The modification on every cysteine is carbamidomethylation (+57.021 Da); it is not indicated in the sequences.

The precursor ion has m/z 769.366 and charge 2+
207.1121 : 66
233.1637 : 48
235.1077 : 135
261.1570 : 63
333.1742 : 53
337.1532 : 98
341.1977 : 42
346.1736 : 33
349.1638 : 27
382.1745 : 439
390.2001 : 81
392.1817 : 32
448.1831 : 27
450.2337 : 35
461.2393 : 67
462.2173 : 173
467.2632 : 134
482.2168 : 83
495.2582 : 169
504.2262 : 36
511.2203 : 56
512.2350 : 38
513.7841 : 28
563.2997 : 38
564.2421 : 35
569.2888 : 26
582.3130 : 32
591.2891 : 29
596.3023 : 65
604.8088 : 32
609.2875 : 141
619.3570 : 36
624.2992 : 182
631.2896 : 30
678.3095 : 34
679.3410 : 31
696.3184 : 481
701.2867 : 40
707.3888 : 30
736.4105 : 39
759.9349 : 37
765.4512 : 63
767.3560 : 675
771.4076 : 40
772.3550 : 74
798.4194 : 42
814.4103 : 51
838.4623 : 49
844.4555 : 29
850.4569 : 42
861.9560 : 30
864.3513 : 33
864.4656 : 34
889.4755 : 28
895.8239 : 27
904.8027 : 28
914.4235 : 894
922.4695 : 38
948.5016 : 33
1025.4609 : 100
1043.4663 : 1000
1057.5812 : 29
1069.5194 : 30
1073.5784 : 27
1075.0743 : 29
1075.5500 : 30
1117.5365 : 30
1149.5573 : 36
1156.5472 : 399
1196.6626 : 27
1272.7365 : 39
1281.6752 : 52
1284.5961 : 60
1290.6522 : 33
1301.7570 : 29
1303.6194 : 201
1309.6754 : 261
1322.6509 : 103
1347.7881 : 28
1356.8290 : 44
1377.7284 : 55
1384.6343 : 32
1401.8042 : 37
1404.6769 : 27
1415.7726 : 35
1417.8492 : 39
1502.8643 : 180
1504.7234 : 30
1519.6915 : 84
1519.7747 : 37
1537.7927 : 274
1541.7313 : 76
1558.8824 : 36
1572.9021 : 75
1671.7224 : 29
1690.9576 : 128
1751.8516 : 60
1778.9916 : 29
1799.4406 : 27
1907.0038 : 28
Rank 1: YAFIEFASFEDAK
Est. probability: 99%
PTMs: none
Elemental formula: C74H100N14O22
Monoisotopic mass: 1536.7137 Da
Matched intensity: 59%
Cleavages seen: 9 of 12
Source protein: Nucleolin (Ncl, P09405)
Protein's organism: Mus musculus
Measured neutral mass: 1536.717 Da
Peak identities: a2 207.1121; internal FI-CO 233.1637; b2 235.1077; internal FI 261.1570; y3 333.1742; b3 382.1745; internal FIE 390.2001; internal AFIE 461.2393; y4 462.2173; a4 467.2632; b4 495.2582; a5 596.3023; y5 609.2875; b5 624.2992; y6-H2O 678.3095; y6 696.3184; y7 767.3560; y8 914.4235; y9-H2O 1025.4609; y9 1043.4663; y10 1156.5472; y11 1303.6194

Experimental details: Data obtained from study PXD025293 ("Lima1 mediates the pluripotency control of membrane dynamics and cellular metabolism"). Source species: Mus musculus. Digestion protease: trypsin. Recorded on timsTOF Pro. The software merged each recognised isotope cluster into one peak at charge 1.